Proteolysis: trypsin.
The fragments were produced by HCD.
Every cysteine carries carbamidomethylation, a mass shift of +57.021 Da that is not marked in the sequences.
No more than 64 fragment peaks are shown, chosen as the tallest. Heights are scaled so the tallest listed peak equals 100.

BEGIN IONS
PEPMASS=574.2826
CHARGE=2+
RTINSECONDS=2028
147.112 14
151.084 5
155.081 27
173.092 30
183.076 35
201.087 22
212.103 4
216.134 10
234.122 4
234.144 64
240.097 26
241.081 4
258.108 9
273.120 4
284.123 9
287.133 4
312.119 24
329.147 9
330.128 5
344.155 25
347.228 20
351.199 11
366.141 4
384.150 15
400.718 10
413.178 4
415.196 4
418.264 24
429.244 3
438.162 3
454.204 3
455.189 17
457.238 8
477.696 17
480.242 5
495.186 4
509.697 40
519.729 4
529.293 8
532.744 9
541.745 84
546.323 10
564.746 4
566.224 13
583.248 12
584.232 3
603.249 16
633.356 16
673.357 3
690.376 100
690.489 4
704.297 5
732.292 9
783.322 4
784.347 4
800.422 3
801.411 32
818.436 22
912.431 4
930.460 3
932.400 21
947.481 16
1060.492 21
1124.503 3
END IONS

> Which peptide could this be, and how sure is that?
EAEQGSQAISK
ID confidence: confident, 99%

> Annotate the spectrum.
690.376,y7
234.144,y2
183.076,b2-H2O
801.411,y8-NH3
173.092,a2
240.097,internal EQ-H2O
344.155,internal GSQA
418.264,y4
312.119,b3-H2O
818.436,y8
201.087,b2
347.228,y3
947.481,y9
633.356,y6
147.112,y1
546.323,y5
400.718,y8-H2O++
216.134,y2-H2O
258.108,internal EQ
329.147,internal AEQ
529.293,y5-NH3
330.128,b3
287.133,internal SQA
783.322,b8-H2O
273.120,internal QGS
584.232,b6-H2O
800.422,y8-H2O

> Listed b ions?
b2 and b3.

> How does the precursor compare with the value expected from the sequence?
Theory gives m/z 574.2831; the error is then -0.9 ppm.